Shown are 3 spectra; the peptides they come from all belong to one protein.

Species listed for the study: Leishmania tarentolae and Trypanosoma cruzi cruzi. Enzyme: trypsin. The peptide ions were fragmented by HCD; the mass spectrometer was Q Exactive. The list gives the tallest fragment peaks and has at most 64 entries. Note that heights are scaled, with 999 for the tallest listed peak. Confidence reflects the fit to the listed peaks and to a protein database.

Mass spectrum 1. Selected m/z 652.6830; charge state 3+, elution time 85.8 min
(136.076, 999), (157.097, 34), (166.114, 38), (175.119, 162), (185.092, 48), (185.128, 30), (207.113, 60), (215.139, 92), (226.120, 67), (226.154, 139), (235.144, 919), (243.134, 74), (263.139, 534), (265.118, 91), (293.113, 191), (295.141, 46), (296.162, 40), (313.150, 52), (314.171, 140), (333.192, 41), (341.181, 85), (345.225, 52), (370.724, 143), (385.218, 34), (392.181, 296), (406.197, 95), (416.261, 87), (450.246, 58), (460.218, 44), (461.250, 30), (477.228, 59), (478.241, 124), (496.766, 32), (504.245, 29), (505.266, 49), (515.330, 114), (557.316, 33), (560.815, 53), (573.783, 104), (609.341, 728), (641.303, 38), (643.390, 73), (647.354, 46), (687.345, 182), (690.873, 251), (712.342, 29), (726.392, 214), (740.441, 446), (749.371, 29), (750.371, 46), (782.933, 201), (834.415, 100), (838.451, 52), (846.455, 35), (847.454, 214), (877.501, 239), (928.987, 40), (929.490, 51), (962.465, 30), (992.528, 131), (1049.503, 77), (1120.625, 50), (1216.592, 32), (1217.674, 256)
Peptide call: VYELAYPKDHPQVAGIR
Posterior probability: 0.99
Peak identities:
(136.076, 999) <imm(Y)>, (157.097, 34) <?>, (166.114, 38) <?>, (175.119, 162) <y1+>, (185.092, 48) <?>, (185.128, 30) <internal LA>, (207.113, 60) <?>, (215.139, 92) <internal EL-CO>, (226.120, 67) <internal PQ>, (226.154, 139) <internal PK>, (235.144, 919) <a2+>, (243.134, 74) <internal EL>, (263.139, 534) <b2+>, (265.118, 91) <internal YE-CO>, (293.113, 191) <internal YE>, (295.141, 46) <?>, (296.162, 40) <internal ELA-H2O>, (313.150, 52) <?>, (314.171, 140) <internal ELA>, (333.192, 41) <?>, (341.181, 85) <internal PKD>, (345.225, 52) <y3+>, (370.724, 143) <y7++>, (385.218, 34) <?>, (392.181, 296) <b3+>, (406.197, 95) <internal YEL>, (416.261, 87) <y4+>, (450.246, 58) <?>, (460.218, 44) <?>, (461.250, 30) <?>, (477.228, 59) <?>, (478.241, 124) <internal PKDH>, (496.766, 32) <y9++>, (504.245, 29) <internal YPKD>, (505.266, 49) <b4+>, (515.330, 114) <y5+>, (557.316, 33) <?>, (560.815, 53) <y10++>, (573.783, 104) <?>, (609.341, 728) <y11++>, (641.303, 38) <?>, (643.390, 73) <y6+>, (647.354, 46) <?>, (687.345, 182) <?>, (690.873, 251) <y12++>, (712.342, 29) <?>, (726.392, 214) <y13++>, (740.441, 446) <y7+>, (749.371, 29) <?>, (750.371, 46) <?>, (782.933, 201) <y14++>, (834.415, 100) <?>, (838.451, 52) <y15-H2O++>, (846.455, 35) <?>, (847.454, 214) <y15++>, (877.501, 239) <y8+>, (928.987, 40) <y16++>, (929.490, 51) <y16++ 13C>, (962.465, 30) <?>, (992.528, 131) <y9+>, (1049.503, 77) <?>, (1120.625, 50) <y10+>, (1216.592, 32) <b10+>, (1217.674, 256) <y11+>
Likely interfering peptide: ASPSQFPEQWK (2+, m/z 652.82): y2+ 333.192, y3+ 461.250, y5+ 687.345, y6+ 834.415, y8+ 1049.503

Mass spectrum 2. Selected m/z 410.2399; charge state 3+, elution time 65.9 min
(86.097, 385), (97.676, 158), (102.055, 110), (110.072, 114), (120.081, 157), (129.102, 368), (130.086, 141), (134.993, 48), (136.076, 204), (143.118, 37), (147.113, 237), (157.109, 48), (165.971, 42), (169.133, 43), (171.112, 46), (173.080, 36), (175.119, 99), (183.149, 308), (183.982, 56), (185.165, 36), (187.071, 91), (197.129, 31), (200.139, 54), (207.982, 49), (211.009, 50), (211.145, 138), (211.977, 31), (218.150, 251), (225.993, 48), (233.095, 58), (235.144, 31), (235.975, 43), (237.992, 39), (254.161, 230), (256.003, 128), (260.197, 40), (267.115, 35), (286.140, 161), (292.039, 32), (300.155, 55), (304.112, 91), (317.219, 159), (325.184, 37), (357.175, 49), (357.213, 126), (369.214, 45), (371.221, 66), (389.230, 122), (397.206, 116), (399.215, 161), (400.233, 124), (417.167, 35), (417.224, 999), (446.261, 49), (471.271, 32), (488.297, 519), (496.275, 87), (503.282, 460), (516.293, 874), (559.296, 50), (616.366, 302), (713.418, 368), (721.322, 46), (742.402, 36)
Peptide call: RPYVPLGEVAK
Posterior probability: 0.99
Peak identities:
(86.097, 385) <imm(L/I)>, (97.676, 158) <?>, (102.055, 110) <imm(E)>, (110.072, 114) <?>, (120.081, 157) <?>, (129.102, 368) <y1-H2O+>, (130.086, 141) <y1-NH3+>, (134.993, 48) <?>, (136.076, 204) <imm(Y)>, (143.118, 37) <internal LG-CO>, (147.113, 237) <y1+>, (157.109, 48) <?>, (165.971, 42) <?>, (169.133, 43) <internal VP-CO>, (171.112, 46) <internal LG>, (173.080, 36) <?>, (175.119, 99) <?>, (183.149, 308) <internal PL-CO>, (183.982, 56) <?>, (185.165, 36) <?>, (187.071, 91) <internal GE>, (197.129, 31) <internal VP>, (200.139, 54) <y2-H2O+>, (207.982, 49) <?>, (211.009, 50) <?>, (211.145, 138) <internal PL>, (211.977, 31) <?>, (218.150, 251) <y2+>, (225.993, 48) <?>, (233.095, 58) <?>, (235.144, 31) <?>, (235.975, 43) <?>, (237.992, 39) <?>, (254.161, 230) <b2+>, (256.003, 128) <?>, (260.197, 40) <?>, (267.115, 35) <?>, (286.140, 161) <internal GEV>, (292.039, 32) <?>, (300.155, 55) <internal LGE>, (304.112, 91) <?>, (317.219, 159) <y3+>, (325.184, 37) <?>, (357.175, 49) <internal GEVA>, (357.213, 126) <y7++>, (369.214, 45) <?>, (371.221, 66) <?>, (389.230, 122) <a3+>, (397.206, 116) <internal PLGE>, (399.215, 161) <b3-H2O+>, (400.233, 124) <?>, (417.167, 35) <?>, (417.224, 999) <b3+>, (446.261, 49) <y4+>, (471.271, 32) <?>, (488.297, 519) <a4+>, (496.275, 87) <internal PLGEV>, (503.282, 460) <y5+>, (516.293, 874) <b4+>, (559.296, 50) <?>, (616.366, 302) <y6+>, (713.418, 368) <y7+>, (721.322, 46) <?>, (742.402, 36) <?>

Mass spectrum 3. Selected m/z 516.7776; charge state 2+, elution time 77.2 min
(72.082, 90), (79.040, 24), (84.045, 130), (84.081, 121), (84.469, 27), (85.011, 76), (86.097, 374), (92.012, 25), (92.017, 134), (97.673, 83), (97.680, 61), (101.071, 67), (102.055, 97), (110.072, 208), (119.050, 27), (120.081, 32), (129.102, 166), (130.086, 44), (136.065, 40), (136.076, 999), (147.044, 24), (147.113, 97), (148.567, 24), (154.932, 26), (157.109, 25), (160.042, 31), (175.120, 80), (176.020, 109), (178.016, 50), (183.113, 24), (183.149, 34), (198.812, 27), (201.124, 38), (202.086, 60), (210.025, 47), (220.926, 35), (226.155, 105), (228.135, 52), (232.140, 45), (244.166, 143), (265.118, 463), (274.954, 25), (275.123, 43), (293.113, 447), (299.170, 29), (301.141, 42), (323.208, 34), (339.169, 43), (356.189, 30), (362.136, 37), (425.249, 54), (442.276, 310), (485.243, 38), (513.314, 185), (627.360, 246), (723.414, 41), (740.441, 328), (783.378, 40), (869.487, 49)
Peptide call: YELNAPIGR
Posterior probability: 0.99
Peak identities:
(72.082, 90) <?>, (79.040, 24) <?>, (84.045, 130) <imm(E-H2O)>, (84.081, 121) <?>, (84.469, 27) <?>, (85.011, 76) <?>, (86.097, 374) <imm(L/I)>, (92.012, 25) <?>, (92.017, 134) <?>, (97.673, 83) <?>, (97.680, 61) <?>, (101.071, 67) <?>, (102.055, 97) <imm(E)>, (110.072, 208) <?>, (119.050, 27) <?>, (120.081, 32) <?>, (129.102, 166) <?>, (130.086, 44) <?>, (136.065, 40) <?>, (136.076, 999) <imm(Y)>, (147.044, 24) <?>, (147.113, 97) <?>, (148.567, 24) <?>, (154.932, 26) <?>, (157.109, 25) <y1-H2O+>, (160.042, 31) <?>, (175.120, 80) <y1+>, (176.020, 109) <?>, (178.016, 50) <?>, (183.113, 24) <?>, (183.149, 34) <?>, (198.812, 27) <?>, (201.124, 38) <?>, (202.086, 60) <?>, (210.025, 47) <?>, (220.926, 35) <?>, (226.155, 105) <?>, (228.135, 52) <internal LN>, (232.140, 45) <y2+>, (244.166, 143) <?>, (265.118, 463) <a2+>, (274.954, 25) <?>, (275.123, 43) <?>, (293.113, 447) <b2+>, (299.170, 29) <internal LNA>, (301.141, 42) <?>, (323.208, 34) <?>, (339.169, 43) <?>, (356.189, 30) <?>, (362.136, 37) <?>, (425.249, 54) <y4-NH3+>, (442.276, 310) <y4+>, (485.243, 38) <?>, (513.314, 185) <y5+>, (627.360, 246) <y6+>, (723.414, 41) <y7-NH3+>, (740.441, 328) <y7+>, (783.378, 40) <?>, (869.487, 49) <y8+>

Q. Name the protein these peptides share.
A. Uncharacterized protein (LtaPh_3026500, A0A640KMQ3, Leishmania tarentolae).

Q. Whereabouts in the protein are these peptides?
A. RPYVPLGEVAK (208-218), VYELAYPKDHPQVAGIR (245-261), YELNAPIGR (459-467).

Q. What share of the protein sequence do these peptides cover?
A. 37 of 515 residues (7%).